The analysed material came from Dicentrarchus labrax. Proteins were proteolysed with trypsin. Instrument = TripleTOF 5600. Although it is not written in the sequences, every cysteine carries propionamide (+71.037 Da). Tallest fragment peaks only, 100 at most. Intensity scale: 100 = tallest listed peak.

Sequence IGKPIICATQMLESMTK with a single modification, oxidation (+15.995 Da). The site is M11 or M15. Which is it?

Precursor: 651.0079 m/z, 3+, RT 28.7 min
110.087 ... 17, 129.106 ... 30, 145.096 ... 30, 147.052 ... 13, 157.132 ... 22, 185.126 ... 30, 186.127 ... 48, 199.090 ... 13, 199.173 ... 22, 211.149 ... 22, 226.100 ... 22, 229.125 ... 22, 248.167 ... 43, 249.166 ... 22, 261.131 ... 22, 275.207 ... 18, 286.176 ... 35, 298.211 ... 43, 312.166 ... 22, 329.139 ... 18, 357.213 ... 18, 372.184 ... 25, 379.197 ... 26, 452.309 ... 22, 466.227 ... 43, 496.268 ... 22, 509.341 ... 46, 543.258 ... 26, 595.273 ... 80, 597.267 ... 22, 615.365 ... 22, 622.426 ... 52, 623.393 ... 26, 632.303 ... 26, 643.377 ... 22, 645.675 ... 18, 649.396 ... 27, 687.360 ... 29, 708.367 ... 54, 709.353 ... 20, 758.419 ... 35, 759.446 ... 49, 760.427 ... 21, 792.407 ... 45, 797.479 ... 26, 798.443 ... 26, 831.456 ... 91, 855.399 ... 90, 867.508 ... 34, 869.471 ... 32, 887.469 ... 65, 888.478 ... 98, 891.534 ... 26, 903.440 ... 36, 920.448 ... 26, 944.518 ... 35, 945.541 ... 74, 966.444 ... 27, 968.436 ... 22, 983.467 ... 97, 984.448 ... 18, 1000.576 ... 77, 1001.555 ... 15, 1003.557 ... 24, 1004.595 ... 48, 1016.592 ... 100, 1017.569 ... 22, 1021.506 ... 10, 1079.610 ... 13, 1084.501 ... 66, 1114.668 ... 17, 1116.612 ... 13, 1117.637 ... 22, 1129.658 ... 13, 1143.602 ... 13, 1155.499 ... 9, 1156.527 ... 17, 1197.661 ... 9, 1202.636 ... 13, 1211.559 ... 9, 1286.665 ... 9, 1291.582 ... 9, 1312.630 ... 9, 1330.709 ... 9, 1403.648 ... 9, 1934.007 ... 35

The signal assigned to y4 at 466.227, y5 at 595.273 and y6 at 708.367 is compatible with M11 and not with M15. The modification is located at M11, i.e. IGKPIICATQM(+15.99)LESMTK.

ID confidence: secure, 99%
Labelled peaks:
m/z 983.467: y8
m/z 855.399: y7
m/z 595.273: y5
m/z 1084.501: y9
m/z 708.367: y6
m/z 622.426: b6
m/z 509.341: b5
m/z 466.227: y4
m/z 867.508: b8
m/z 966.444: y8-NH3
m/z 379.197: y3
m/z 1079.610: b10-NH3